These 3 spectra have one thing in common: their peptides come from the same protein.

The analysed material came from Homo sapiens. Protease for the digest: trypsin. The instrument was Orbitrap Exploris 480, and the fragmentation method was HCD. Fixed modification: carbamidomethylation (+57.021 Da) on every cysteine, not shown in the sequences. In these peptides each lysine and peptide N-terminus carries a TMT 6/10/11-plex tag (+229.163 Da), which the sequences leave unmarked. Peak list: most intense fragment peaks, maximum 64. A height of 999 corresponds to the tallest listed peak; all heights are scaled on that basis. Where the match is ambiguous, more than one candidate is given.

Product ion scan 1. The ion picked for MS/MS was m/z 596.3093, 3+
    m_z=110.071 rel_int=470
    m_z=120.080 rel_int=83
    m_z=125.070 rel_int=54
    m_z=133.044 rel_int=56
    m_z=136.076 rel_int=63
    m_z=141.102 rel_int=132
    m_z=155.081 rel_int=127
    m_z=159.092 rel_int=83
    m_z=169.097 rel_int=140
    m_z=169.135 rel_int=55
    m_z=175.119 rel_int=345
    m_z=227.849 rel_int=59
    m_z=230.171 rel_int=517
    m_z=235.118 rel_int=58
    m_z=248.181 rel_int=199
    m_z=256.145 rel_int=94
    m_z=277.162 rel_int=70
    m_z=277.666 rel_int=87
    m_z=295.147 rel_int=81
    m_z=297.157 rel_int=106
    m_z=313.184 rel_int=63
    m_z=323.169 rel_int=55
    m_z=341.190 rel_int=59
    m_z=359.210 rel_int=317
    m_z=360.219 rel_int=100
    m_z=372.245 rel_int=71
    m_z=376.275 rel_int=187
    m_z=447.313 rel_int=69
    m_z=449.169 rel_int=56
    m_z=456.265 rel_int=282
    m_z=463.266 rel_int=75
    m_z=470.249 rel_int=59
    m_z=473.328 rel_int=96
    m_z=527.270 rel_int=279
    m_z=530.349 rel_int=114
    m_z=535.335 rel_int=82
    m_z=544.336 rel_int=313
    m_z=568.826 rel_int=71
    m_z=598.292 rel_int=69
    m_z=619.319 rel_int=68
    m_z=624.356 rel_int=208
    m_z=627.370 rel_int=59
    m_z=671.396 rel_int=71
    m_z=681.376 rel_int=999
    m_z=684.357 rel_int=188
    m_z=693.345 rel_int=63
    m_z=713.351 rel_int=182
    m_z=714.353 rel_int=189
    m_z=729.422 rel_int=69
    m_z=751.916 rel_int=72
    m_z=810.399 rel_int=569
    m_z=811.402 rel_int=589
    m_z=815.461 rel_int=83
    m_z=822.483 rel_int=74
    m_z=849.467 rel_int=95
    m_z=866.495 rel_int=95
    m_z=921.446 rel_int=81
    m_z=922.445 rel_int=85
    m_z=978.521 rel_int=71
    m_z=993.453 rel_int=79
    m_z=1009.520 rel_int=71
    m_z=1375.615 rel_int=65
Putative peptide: EPPAGPAQPWGGTHR
P(correct): 0.99
Peak annotations:
imm. H: 110.07
int(PA-28): 141.10
int(GP): 155.08
imm. W: 159.09
int(PA): 169.10
y1: 175.12
tag ion: 230.17
y2-17: 295.15
int(PAQ): 297.16
b1: 359.21
b2: 456.27
y4: 470.25
y5: 527.27
b4: 624.36
b5: 681.38
y6: 713.35
y7: 810.40
y7 M+1: 811.40
b7: 849.47

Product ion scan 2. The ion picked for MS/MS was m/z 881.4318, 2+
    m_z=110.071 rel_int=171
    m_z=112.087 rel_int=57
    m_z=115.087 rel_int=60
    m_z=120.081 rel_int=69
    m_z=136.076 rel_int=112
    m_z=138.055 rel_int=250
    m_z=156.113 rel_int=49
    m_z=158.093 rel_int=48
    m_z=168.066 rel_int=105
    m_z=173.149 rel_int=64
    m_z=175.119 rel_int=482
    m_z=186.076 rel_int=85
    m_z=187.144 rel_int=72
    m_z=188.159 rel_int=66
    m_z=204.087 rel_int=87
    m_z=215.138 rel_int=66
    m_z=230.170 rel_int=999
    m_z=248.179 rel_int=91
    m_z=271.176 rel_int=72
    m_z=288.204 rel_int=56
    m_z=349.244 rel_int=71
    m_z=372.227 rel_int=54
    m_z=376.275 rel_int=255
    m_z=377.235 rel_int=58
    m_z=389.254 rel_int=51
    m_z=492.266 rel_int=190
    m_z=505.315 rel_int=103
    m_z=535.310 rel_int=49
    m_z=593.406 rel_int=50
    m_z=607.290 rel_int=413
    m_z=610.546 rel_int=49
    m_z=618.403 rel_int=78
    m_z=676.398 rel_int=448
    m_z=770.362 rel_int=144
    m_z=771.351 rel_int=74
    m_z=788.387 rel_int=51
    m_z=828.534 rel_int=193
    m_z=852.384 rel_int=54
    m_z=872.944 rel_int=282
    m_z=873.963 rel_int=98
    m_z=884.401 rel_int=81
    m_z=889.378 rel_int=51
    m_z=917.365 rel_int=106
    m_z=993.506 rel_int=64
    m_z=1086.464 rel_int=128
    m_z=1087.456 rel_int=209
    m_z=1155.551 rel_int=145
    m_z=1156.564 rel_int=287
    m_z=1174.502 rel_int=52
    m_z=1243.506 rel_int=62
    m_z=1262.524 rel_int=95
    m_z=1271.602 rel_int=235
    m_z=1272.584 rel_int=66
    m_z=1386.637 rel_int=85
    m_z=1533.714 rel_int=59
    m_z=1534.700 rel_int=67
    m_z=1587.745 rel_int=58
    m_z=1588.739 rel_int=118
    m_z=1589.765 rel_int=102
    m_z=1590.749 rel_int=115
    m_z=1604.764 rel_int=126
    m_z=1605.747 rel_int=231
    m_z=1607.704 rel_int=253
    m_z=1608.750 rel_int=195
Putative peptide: FDDYNSDSSLTLR
P(correct): 0.99
Peak annotations:
imm. R-17: 112.09
imm. F: 120.08
imm. Y: 136.08
y1-17: 158.09
y1: 175.12
tag ion: 230.17
y2-17: 271.18
y2: 288.20
a1: 349.24
y3-17: 372.23
b1: 377.24
y3: 389.25
b2: 492.27
b3: 607.29
y6: 676.40
b4: 770.36
b5: 884.40
b7: 1086.46
y10: 1155.55
b9-17: 1243.51
b12: 1587.75

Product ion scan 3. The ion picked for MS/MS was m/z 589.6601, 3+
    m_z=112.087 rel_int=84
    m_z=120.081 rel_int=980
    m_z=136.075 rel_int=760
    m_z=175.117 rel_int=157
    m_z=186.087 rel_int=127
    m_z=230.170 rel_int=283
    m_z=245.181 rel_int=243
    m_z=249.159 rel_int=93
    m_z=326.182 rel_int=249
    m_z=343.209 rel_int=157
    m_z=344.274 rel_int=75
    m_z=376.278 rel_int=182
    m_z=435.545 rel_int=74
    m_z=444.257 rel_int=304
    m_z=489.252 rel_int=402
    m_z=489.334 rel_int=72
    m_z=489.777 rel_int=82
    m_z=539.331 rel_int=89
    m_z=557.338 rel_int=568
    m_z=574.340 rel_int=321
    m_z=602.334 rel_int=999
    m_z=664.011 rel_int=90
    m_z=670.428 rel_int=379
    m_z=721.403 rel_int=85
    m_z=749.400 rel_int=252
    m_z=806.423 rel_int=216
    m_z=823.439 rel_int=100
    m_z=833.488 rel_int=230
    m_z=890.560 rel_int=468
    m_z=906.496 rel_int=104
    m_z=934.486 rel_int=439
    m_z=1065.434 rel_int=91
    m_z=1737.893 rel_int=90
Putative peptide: DSGLFGQYLLTPAR
P(correct): 0.99
Peak annotations:
imm. R-17: 112.09
imm. F: 120.08
imm. Y: 136.08
y1: 175.12
int(GQ): 186.09
tag ion: 230.17
y3-17: 326.18
y3: 343.21
y4: 444.26
b3: 489.25
y5-18: 539.33
y5: 557.34
a4: 574.34
b4: 602.33
y6: 670.43
a5: 721.40
b5: 749.40
b6: 806.42
y7: 833.49
b7: 934.49

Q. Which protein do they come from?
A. Follistatin-related protein 4 (FSTL4, Q6MZW2).

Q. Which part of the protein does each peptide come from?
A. FDDYNSDSSLTLR (224-236), EPPAGPAQPWGGTHR (779-793), DSGLFGQYLLTPAR (797-810).

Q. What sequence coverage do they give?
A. Covered: 42 of 842 residues = 5%.